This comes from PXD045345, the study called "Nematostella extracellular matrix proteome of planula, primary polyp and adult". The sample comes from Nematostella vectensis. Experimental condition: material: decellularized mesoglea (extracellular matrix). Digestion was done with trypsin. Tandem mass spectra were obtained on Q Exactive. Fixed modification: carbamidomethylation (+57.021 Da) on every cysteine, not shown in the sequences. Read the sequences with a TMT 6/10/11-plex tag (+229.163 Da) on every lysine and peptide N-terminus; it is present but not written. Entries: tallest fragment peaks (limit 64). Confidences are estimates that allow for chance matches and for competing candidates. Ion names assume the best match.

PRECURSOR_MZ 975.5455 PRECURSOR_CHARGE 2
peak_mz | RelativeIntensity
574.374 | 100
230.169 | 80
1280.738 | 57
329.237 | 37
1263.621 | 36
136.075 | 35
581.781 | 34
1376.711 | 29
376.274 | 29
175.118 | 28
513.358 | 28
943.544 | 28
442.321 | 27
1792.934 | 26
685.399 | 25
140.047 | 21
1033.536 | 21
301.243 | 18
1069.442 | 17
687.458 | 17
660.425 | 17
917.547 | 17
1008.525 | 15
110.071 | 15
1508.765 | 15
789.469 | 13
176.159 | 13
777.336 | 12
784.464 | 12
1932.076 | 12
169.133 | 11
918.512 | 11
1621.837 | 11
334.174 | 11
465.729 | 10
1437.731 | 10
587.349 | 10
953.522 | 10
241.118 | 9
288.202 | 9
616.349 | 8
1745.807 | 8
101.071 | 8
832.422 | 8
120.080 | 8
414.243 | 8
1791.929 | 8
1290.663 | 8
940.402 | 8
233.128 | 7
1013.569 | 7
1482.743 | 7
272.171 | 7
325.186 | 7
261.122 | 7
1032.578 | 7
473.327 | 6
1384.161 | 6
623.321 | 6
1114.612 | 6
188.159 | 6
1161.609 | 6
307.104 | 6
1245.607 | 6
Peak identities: 376.274 y1, 574.374 y3, 687.458 y4, 917.547 y6, 1032.578 y7, 1161.609 y8, 1290.663 y9, 1437.731 y10, 1508.765 y11, 1621.837 y12, 329.237 b1, 442.321 b2, 513.358 b3, 660.425 b4, 789.469 b5, 918.512 b6, 1033.536 b7, 1263.621 b9, 1376.711 b10, 1245.607 b9-H2O, 301.243 a1, 120.080 immonium F, 230.169 cleaved tag
Rank 1: VIAFEEDTEIPTK
Conf.: 0.99
Precursor mass error: +0.1 ppm
Bonds covered: 10 of 12
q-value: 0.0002
From protein: FAM124 domain-containing protein (NEMVEDRAFT_v1g244535, A7SDN5)
Protein positions: 33-45
Taxon: Nematostella vectensis
Observed mass: 1949.076 Da
Stretches of unproven order: T8-E9, P11-T12